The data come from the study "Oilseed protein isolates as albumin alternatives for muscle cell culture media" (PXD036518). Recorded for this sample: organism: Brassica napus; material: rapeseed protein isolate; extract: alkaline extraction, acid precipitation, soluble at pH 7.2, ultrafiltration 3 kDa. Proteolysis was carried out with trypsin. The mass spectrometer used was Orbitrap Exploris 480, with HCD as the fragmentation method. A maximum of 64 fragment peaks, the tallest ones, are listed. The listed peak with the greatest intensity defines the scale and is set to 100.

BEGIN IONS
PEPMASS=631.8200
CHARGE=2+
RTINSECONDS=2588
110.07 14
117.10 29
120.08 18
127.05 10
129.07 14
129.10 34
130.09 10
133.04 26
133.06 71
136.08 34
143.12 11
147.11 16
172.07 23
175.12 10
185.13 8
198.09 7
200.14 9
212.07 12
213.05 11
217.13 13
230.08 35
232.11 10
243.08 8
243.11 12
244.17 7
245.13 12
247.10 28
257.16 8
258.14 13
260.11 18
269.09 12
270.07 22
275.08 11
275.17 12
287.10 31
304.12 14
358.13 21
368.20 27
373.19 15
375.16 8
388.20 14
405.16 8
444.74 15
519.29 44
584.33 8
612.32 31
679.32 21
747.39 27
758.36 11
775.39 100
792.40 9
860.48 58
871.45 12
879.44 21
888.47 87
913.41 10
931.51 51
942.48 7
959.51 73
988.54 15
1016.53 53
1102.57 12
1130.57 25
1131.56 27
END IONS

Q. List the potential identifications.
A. NPRPFYLAGNN [99%]

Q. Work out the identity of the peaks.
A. 133.06 (y1); 247.10 (y2); 304.12 (y3); 375.16 (y4); 368.20 (b3); 612.32 (b5); 775.39 (b6); 388.20 (b6 2+); 888.47 (b7); 444.74 (b7 2+); 959.51 (b8); 1016.53 (b9); 1130.57 (b10); 230.08 (y2-NH3); 287.10 (y3-NH3); 358.13 (y4-NH3); 1131.56 (y10-NH3); 758.36 (b6-NH3); 871.45 (b7-NH3); 942.48 (b8-NH3); 584.33 (a5); 747.39 (a6); 860.48 (a7); 931.51 (a8); 988.54 (a9); 1102.57 (a10); 129.07 (int AG); 172.07 (int GN); 185.13 (int LA); 217.13 (int PF-CO); 243.11 (int AGN); 245.13 (int PF); 120.08 (Imm-F); 136.08 (Imm-Y)

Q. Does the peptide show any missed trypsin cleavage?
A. No missed cleavages.

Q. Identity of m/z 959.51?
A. For m/z 959.51, the assignment is b8: the first 8 residues (NPRPFYLA), charge 1+.

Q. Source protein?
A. Cruciferin BnC1 (BnC1, P33523, Brassica napus), residues 214 to 224 (shared; other genes: 8).